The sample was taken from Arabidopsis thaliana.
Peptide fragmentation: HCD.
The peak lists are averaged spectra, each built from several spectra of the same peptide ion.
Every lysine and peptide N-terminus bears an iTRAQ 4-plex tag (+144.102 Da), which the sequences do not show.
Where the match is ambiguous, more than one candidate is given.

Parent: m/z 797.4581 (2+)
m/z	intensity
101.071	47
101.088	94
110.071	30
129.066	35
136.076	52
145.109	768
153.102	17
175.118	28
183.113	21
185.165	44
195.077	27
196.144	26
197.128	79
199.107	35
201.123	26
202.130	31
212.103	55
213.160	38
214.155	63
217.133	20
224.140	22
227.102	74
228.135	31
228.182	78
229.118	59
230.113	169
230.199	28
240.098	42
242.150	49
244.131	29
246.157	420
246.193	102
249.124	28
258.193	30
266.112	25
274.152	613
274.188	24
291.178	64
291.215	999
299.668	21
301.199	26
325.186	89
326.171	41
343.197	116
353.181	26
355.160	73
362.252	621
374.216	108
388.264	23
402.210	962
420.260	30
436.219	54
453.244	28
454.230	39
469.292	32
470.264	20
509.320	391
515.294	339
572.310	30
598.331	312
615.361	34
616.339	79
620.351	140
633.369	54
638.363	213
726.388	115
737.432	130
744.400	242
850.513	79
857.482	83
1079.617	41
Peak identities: y1 +K (291.215); y2 +A (362.252); y3 +F (509.320); y4 +E (638.363); y5 +V (737.432); y6 +L (850.513); y8 +TQ (1079.617); b1 +E (274.152); b2 +Q (402.210); b3 +L (515.294); b4 +T (616.339); b5 +Q (744.400); b6 +L (857.482); y1-NH3 (274.188); y4-H2O (620.351); b4-H2O (598.331); b5-H2O (726.388); a1 (246.157); a2 (374.216); int. LV-CO (185.165); int. VE-CO (201.123); int. TQ-H2O (212.103); int. LV (213.160); int. QL-CO (214.155); int. VE (229.118); int. TQ (230.113); int. QL (242.150); int. QLT-H2O (325.186); int. QLT (343.197); int. QLVE (470.264); Q immonium (101.071); whole tag (145.109)
Top candidate: EQLTQLVEFAK
ID confidence: 99%
Modified residues: only the fixed ones | Backbone bonds with an ion: 10 of 10 | Species: Arabidopsis thaliana